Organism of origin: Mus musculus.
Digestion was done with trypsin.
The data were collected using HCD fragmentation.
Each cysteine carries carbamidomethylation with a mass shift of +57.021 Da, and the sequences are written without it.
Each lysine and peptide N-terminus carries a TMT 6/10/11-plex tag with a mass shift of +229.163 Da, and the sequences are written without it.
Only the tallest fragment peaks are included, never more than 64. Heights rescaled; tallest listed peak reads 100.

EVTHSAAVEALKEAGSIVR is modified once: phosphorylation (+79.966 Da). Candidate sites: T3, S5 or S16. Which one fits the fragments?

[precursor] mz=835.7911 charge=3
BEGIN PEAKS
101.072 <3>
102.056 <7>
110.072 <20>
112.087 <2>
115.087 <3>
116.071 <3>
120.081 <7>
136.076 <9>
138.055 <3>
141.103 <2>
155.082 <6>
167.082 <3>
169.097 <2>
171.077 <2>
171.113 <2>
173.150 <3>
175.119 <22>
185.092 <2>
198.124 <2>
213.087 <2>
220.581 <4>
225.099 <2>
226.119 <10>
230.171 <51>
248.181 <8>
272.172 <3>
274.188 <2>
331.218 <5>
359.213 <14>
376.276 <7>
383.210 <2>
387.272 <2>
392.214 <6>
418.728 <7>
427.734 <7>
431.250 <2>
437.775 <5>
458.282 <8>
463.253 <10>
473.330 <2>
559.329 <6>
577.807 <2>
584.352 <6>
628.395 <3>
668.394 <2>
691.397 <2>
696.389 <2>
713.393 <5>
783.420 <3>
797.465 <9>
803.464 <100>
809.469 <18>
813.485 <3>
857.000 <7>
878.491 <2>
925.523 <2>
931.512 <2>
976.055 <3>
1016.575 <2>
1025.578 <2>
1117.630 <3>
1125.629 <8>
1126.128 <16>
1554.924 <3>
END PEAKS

The site is S16, that is, EVTHSAAVEALKEAGS(+79.97)IVR. Compatible with b5++ at 392.214, b6++ at 427.734 and b7++ at 463.253: S16. Not compatible: S5. A modification at S16 accounts for b5++ at 392.214, b6++ at 427.734 and b7++ at 463.253, whereas one at T3 does not.

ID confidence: secure
Peaks accounted for:
102.056 imm E
110.072 imm H
112.087 imm R-NH3
175.119 y1
230.171 whole tag
274.188 y2
331.218 a1
359.213 b1
383.210 b5-H2O++
387.272 y3
392.214 b5++
418.728 b6-H2O++
427.734 b6++
458.282 b2
463.253 b7++
559.329 b3
584.352 y6-H3PO4
668.394 a4
696.389 b4
713.393 y7-H3PO4
783.420 b5